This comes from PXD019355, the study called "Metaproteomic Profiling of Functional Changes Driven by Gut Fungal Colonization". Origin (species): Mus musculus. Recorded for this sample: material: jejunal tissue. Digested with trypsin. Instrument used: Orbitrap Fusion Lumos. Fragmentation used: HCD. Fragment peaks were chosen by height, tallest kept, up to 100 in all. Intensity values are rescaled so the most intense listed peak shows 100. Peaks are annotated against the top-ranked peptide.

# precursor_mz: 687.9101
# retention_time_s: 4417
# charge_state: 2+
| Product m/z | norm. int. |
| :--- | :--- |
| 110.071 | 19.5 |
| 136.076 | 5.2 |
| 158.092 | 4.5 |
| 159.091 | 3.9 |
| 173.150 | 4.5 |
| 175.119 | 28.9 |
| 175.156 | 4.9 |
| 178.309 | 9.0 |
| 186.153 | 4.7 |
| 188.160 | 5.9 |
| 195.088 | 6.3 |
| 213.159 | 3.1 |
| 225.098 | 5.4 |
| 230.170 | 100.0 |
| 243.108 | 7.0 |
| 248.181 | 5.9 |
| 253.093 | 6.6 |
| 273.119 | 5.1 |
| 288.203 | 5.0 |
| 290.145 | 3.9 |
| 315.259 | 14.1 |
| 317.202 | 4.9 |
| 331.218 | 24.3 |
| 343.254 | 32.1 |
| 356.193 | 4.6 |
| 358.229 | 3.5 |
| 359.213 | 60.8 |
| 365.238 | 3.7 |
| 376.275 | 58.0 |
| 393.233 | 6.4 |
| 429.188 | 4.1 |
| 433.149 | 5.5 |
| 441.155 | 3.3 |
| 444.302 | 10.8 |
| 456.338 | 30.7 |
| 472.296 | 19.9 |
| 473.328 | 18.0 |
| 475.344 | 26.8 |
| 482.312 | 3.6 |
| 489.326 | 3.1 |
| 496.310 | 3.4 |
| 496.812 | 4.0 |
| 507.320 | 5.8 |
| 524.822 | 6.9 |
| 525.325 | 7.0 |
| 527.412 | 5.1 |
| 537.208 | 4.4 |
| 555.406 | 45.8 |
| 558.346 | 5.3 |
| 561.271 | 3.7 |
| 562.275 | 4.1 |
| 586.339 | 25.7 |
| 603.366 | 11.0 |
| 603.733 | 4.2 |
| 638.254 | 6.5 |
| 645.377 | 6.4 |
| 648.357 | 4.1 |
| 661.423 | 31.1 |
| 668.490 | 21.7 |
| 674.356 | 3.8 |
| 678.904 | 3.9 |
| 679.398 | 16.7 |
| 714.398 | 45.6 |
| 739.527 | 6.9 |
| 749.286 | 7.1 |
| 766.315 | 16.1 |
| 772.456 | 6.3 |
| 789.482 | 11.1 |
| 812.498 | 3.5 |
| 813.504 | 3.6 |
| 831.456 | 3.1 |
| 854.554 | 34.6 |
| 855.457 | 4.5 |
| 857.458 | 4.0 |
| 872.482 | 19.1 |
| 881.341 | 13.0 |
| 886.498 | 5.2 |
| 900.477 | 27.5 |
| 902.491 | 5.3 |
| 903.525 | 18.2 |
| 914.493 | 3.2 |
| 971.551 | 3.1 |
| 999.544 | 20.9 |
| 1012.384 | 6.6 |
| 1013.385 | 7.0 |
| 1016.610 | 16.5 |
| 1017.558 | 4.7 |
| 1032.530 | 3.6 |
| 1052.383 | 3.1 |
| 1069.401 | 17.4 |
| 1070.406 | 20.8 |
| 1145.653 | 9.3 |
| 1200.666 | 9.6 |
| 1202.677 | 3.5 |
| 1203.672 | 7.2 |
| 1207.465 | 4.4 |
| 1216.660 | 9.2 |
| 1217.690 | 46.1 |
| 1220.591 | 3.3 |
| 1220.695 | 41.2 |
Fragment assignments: 376.275: y1; 475.344: y2; 661.423: y3; 789.482: y4; 903.525: y5; 1016.610: y6; 359.213: b1; 472.296: b2; 586.339: b3; 714.398: b4; 900.477: b5; 999.544: b6; 772.456: y4-NH3; 886.498: y5-NH3; 331.218: a1; 444.302: a2; 558.346: a3; 872.482: a5; 971.551: a6; 678.904: precursor-H2O²⁺; 679.398: precursor-NH3²⁺; 356.193: int(INQ); 429.188: int(NQW); 159.091: immonium W; 230.170: intact tag
Sequence: (+229.16)-EINQWVK(+229.16) - very high, 99%
Molecular formula: C58[13C]8H105N13[15N]2O16
Matched intensity: 44%
Cleavages seen: 6 of 6
Neutral mass: 1373.806 Da
Stretches of unproven order: none